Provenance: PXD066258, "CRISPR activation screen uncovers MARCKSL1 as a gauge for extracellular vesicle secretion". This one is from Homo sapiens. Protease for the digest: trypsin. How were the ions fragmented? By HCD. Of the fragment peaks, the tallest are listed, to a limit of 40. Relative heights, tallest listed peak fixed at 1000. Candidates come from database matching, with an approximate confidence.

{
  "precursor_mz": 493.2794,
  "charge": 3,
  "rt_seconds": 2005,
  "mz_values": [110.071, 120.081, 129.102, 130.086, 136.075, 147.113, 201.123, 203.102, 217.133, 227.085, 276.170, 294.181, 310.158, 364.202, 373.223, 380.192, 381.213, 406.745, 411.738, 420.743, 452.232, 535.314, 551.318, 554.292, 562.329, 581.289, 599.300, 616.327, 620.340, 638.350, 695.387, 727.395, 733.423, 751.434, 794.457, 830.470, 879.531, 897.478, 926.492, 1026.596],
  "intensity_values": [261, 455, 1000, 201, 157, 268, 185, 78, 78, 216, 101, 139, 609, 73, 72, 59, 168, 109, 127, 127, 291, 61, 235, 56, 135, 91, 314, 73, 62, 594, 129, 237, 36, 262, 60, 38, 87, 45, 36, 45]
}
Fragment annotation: imm. F 120.081 | y_1-H2O 129.102 | y_1-NH3 130.086 | y_1 147.113 | internal LS 201.123 | y_2-H2O 276.170 | y_2 294.181 | b_4(2+) 364.202 | internal PFK 373.223 | y_3 381.213 | b_5-H2O(2+) 411.738 | b_5(2+) 420.743 | b_2 452.232 | y_5 551.318 | y_10(2+) 562.329 | b_3-H2O 581.289 | b_3 599.300 | y_6-H2O 620.340 | y_6 638.350 | b_4 727.395 | y_7-H2O 733.423 | y_7 751.434 | y_8 879.531 | y_9 1026.596
Match: K[Biotin]PFKLSGLSFK
P(correct): 90%
Modifications: biotinylation on K1 | Formula: C71H112N16O16S | Monoisotopic mass: 1476.8163 Da | Precursor error: +0.1 ppm | Explained intensity: 72% | Backbone bonds with an ion: 9 of 10 | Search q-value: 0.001 | Measured neutral mass: 1476.816 Da | Order not shown by the fragments: G7-L8